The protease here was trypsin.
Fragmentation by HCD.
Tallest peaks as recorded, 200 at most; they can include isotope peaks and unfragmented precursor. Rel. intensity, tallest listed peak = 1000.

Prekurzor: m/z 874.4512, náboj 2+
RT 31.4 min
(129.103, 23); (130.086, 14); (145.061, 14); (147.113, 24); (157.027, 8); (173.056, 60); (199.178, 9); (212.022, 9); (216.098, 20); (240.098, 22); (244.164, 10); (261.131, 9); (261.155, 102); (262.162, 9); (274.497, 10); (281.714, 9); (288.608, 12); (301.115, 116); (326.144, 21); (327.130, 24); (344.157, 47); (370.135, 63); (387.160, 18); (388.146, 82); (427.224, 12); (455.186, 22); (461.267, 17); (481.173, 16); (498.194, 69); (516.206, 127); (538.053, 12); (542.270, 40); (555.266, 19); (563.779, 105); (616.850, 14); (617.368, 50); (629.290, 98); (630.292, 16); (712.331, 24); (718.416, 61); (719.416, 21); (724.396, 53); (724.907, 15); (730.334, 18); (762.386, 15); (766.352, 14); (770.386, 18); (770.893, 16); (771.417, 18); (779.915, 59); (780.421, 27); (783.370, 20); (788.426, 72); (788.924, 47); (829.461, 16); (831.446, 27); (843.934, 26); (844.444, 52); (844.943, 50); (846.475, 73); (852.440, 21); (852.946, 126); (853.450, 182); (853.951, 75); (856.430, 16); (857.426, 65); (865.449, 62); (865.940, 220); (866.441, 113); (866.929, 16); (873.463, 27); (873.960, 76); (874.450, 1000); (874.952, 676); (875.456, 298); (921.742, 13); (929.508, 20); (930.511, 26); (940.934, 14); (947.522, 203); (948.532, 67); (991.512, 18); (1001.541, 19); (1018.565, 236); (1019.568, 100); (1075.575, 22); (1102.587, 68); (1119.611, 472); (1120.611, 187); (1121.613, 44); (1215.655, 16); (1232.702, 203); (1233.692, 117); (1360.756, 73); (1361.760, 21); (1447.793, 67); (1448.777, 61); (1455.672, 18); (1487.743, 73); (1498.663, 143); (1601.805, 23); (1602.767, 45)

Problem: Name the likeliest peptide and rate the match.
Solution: (+43.01)-EQSQLTATQTRTVNK
Confidence in the match: 99%
Next best: n/a

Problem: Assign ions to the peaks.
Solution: y1 (147.113), y2 (261.155), y4 (461.267), y5 (617.368), y6 (718.416), y7 (846.475), y8 (947.522), y9 (1018.565), y10 (1119.611), y11 (1232.702), y11^2 (616.850), y12 (1360.756), y13 (1447.793), y13^2 (724.396), y14^2 (788.426), b1 (173.056), b2 (301.115), b3 (388.146), b4 (516.206), b5 (629.290), b6 (730.334), b13 (1487.743), b14 (1601.805), y1-H2O (129.103), y1-NH3 (130.086), y7-NH3 (829.461), y8-H2O (929.508), y8-NH3 (930.511), y9-NH3 (1001.541), y10-NH3 (1102.587), y11-NH3 (1215.655), y14-NH3^2 (779.915), b3-H2O (370.135), b4-H2O (498.194), b6-H2O (712.331), b7-H2O (783.370), a1 (145.061), prec-H2O^2 (865.449), prec-NH3^2 (865.940), prec^2 (874.450), int. QS (216.098), int. QSQ-H2O (326.144), int. QSQ (344.157), y2+i (262.162), b5+i (630.292), y6+i (719.416), y14-NH3^2+i (780.421), y14^2+i (788.924), prec-NH3^2+i (866.441), prec^2+i (874.952), prec^2+2i (875.456), y8+i (948.532), y9+i (1019.568), y10+i (1120.611), y10+2i (1121.613), y12+i (1361.760)

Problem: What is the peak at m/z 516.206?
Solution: Assignment for m/z 516.206: b4, i.e. the first 4 residues (EQSQ), charge 1+.

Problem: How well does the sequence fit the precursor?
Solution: Theory gives m/z 874.4503; the error is then +1.0 ppm.

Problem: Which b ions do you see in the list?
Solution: b1, b2, b3, b4, b5, b6, b13 and b14.